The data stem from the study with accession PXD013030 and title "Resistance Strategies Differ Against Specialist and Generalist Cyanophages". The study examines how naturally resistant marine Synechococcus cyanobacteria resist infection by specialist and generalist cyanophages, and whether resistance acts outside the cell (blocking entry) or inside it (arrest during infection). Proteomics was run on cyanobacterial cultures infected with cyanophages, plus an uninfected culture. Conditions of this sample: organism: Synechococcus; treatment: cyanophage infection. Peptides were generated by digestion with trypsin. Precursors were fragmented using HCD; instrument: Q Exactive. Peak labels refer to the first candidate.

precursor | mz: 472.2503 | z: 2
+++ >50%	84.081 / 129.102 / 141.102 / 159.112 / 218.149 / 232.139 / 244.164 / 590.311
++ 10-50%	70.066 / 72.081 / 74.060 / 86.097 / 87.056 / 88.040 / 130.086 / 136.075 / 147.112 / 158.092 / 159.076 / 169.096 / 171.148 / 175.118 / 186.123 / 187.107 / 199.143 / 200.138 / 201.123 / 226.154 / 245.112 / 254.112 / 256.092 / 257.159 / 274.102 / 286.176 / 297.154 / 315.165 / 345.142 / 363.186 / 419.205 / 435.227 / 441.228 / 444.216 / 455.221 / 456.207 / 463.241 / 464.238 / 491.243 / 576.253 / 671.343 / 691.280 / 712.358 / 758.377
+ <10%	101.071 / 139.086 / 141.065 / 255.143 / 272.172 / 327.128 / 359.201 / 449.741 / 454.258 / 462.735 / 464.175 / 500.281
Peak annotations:
y1: 175.118
y2: 232.139
y4: 444.216
y6: 671.343
y7: 758.377
b4: 500.281
b6: 712.358
y1-NH3: 158.092
b2-H2O: 255.143
a3: 359.201
parent-H2O²⁺: 463.241
imm. P: 70.066
imm. L/I: 86.097
imm. N: 87.056
imm. D: 88.040
Best candidate: K(+57.02)SNLPDGR (leaning, 80%); (+57.02)-KSNLPDGR (doubtful, 5%)
These differ only in where the modification sits.
Measured neutral mass: 942.486 Da